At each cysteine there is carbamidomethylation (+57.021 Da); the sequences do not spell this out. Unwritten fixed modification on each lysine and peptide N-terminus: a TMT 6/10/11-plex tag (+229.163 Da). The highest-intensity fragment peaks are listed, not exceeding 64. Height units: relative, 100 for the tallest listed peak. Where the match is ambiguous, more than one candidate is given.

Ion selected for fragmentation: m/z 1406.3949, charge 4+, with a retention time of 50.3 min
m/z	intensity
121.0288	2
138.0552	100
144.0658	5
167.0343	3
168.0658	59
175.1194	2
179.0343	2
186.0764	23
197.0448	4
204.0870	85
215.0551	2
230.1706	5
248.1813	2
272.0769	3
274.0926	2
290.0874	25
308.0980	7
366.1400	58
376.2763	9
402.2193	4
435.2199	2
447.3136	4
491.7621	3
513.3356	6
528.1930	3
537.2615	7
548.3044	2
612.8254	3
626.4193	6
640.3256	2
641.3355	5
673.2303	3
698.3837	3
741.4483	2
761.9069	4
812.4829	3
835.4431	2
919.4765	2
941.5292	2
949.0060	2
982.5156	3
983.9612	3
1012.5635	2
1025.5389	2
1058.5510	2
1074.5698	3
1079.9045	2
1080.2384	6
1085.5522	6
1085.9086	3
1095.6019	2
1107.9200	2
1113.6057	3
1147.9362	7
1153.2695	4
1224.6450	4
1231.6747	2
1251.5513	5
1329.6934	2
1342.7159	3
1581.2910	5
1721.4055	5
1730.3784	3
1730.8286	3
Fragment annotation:
- y1, 376.2763
- y2, 513.3356
- y3, 626.4193
- y4, 741.4483
- y5, 812.4829
- y6, 941.5292
- y7, 1012.5635
- y8, 1113.6057
- y10, 1342.7159
- b2, 402.2193
- b4, 640.3256
- b6^2, 435.2199
- b7, 982.5156
- b7^2, 491.7621
- b8, 1095.6019
- b8^2, 548.3044
- b9, 1224.6450
- b9^2, 612.8254
- b10^2, 641.3355
- b12^2, 761.9069
- b13^2, 835.4431
- b15^2, 949.0060
- HexNAc fragment, 138.0552
- HexNAc fragment, 144.0658
- HexNAc-2H2O, 168.0658
- HexNAc-H2O, 186.0764
- HexNAc, 204.0870
- NeuAc-H2O, 274.0926
- HexHexNAc, 366.1400
- Hex2HexNAc, 528.1930
- Y0^3, 1080.2384
- Y1^3, 1147.9362
- Y1^2, 1721.4055
- cleaved tag, 230.1706
Ranking:
- GDTHTQILEGLQFNLTQTAEADIHK plus an N-glycan near 2384 Da; its composition is open (good)
Measured neutral mass: 5621.550 Da

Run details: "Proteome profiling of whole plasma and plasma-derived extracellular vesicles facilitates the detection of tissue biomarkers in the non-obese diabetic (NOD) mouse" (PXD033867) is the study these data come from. Species sampled: Mus musculus. The sample: strain: NOD; fraction: HiRIEF fraction 02. The protease used was trypsin. MS/MS on Q Exactive HF, fragmentation by HCD.